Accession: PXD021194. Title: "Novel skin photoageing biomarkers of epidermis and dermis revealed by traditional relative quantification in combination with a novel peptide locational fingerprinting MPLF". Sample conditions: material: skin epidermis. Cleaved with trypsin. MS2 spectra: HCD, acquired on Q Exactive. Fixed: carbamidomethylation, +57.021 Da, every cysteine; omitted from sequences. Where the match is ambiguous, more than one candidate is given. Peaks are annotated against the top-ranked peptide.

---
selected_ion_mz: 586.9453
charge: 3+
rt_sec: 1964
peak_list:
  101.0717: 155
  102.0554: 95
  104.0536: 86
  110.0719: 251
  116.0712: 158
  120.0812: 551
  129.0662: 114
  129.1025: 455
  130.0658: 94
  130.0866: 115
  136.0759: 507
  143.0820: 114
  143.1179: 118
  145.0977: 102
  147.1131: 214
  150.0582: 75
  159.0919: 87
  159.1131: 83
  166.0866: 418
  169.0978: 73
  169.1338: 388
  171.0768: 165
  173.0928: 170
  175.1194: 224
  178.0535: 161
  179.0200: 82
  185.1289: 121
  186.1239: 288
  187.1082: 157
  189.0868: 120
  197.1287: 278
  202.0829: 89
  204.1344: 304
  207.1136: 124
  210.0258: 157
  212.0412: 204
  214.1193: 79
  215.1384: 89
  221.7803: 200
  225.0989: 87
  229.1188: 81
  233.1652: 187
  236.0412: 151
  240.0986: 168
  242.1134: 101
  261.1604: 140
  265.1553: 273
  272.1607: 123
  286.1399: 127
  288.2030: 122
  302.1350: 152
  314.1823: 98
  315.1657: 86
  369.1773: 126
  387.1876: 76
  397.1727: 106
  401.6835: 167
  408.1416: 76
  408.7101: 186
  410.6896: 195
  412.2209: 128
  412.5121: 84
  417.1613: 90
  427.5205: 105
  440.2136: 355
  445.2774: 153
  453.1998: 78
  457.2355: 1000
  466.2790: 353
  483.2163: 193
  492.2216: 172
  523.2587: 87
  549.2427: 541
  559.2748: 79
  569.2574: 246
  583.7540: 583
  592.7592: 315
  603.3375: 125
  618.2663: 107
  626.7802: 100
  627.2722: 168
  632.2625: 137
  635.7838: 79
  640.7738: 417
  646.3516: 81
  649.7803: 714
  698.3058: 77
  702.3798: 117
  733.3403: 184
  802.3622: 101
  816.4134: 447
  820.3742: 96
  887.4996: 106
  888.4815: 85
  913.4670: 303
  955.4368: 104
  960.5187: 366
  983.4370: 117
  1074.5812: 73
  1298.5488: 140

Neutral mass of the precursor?
1757.814 Da, which is the difference m/z − 1.00728 multiplied by 3.

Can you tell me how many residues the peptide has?
The peptide has 16 residues.

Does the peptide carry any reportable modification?
Negative.

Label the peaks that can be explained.
166.09 [y1 +F] | 265.16 [y2 +V] | 225.10 [b2 +HS] | 733.34 [b7] | 820.37 [b8 +S] | 410.69 [b8++] | 983.44 [b9 +Y] | 492.22 [b9++] | 549.24 [b10++ +N] | 592.76 [b11++ +S] | 1298.55 [b12 +N] | 649.78 [b12++] | 698.31 [b13++ +P] | 802.36 [b8-H2O] | 401.68 [b8-H2O++] | 483.22 [b9-H2O++] | 583.75 [b11-H2O++] | 640.77 [b12-H2O++] | 955.44 [a9] | 101.07 [Imm-Q] | 110.07 [Imm-H] | 120.08 [Imm-F] | 136.08 [Imm-Y]

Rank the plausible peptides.
HSQHGSVSYNSNPVVF - 99%